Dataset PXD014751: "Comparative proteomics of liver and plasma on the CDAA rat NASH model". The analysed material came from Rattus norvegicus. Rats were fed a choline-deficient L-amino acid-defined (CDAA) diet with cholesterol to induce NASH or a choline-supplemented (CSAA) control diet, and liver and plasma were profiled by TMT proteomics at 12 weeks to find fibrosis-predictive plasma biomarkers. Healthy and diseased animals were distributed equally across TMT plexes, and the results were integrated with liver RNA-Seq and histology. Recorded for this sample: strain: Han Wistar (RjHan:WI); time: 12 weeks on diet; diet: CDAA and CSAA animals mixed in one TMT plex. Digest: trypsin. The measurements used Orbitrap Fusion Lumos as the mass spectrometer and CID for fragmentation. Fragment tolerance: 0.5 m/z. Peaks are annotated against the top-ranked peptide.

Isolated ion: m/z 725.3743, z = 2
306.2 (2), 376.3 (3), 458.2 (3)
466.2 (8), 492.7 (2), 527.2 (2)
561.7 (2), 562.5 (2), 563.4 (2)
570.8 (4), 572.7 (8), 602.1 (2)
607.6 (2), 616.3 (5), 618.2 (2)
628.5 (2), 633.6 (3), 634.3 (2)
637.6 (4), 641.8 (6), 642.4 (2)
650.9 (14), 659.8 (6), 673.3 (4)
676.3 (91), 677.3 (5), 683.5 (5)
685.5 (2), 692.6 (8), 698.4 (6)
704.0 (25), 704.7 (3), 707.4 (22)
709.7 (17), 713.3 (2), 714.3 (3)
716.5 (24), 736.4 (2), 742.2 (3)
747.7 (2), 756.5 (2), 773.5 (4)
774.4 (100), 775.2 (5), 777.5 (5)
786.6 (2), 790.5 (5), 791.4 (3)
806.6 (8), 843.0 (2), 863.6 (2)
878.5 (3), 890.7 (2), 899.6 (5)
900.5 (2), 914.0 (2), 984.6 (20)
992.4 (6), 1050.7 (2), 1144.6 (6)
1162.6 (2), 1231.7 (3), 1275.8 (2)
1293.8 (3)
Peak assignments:
306.2 y3
466.2 y4
676.3 y6
777.5 y7
878.5 y8
992.4 y9
458.2 b2
673.3 b4
774.4 b5
984.6 b7
1144.6 b8
1231.7 b9
756.5 b5-H2O
716.5 precursor-H2O 2+
677.3 y6 13C
What it could be:
* (tmt)-DINTTPIC(cam)SSL 99%
Formula: C58[13C]4H105N14[15N]O22S; Calculated mass: 1448.7384 Da; Precursor error: -3.0 ppm; Intensity explained: 55%; Bond coverage: 7 of 10; Source protein: Cytochrome P450 2C13, male-specific (Cyp2c13, P20814); Residues: 466-476; Measured neutral mass: 1448.734 Da; Residues the ladder does not order: D1-I2, P6-I7, S10-L11